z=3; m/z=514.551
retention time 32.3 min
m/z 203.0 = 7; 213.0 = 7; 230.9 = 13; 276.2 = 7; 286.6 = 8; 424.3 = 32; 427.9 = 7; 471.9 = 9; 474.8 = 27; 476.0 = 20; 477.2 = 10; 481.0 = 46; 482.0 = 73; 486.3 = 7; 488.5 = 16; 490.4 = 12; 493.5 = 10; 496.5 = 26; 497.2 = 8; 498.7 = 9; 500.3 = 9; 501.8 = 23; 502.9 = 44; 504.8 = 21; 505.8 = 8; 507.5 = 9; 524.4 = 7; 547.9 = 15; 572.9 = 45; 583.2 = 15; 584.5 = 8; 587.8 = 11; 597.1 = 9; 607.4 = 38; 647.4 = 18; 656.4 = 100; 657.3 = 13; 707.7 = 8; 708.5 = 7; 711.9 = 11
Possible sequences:
1. TES(ph)PAEGKEQEEK, probability 99%
PTMs: phosphorylation on S3
Monoisotopic mass: 1540.6294 Da
Share of listed intensity explained: 48%
Measured neutral mass: 1540.631 Da
Fragment matches: 656.4: y11++, 482.0: precursor-H3PO4+++, 481.0: y12+++, 572.9: y10++, 607.4: y11-H3PO4++, 424.3: y7++, 230.9: b2, 276.2: y2, 213.0: b2-H2O, 524.4: y9++

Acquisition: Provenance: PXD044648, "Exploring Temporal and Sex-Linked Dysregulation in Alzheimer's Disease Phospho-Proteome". The sample was obtained from Mus musculus. Experimental condition: material: hippocampus; time: 9 months of age; extract: TiO2-enriched phosphopeptides. Digested with trypsin. Mass spectrometer LTQ Orbitrap Elite, fragmentation CID. MS2 resolution: low (0.5 m/z tolerance).